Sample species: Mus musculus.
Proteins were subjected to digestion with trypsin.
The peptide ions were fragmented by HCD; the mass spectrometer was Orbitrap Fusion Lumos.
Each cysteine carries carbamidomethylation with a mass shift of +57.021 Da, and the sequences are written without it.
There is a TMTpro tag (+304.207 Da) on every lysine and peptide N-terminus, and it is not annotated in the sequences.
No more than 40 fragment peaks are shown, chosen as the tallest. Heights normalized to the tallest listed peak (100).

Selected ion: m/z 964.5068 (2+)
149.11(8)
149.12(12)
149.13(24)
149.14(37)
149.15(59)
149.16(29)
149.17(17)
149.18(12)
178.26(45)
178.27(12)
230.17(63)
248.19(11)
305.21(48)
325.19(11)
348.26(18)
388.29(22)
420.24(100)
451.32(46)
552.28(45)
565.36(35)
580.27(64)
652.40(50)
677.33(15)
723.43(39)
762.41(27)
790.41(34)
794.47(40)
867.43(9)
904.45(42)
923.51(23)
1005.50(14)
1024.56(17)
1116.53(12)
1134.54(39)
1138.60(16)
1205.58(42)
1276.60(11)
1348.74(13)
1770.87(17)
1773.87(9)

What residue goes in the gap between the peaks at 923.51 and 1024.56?
The gap is 101.05, which matches threonine (T), residue mass 101.05.

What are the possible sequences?
DCPLNTEAASNK 99%

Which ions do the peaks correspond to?
305.21 tag ion, 325.19 int PLN, 420.24 b1, 451.32 y1, 552.28 a2, 565.36 y2, 580.27 b2, 652.40 y3, 677.33 b3, 723.43 y4, 762.41 a4, 790.41 b4, 794.47 y5, 904.45 b5, 923.51 y6, 1005.50 b6, 1024.56 y7, 1116.53 b7-H2O, 1134.54 b7, 1138.60 y8, 1205.58 b8, 1348.74 y10

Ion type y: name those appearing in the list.
y1, y2, y3, y4, y5, y6, y7, y8 and y10.

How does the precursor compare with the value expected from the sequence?
Referenced to the computed m/z of 964.5056, the error is +1.3 ppm.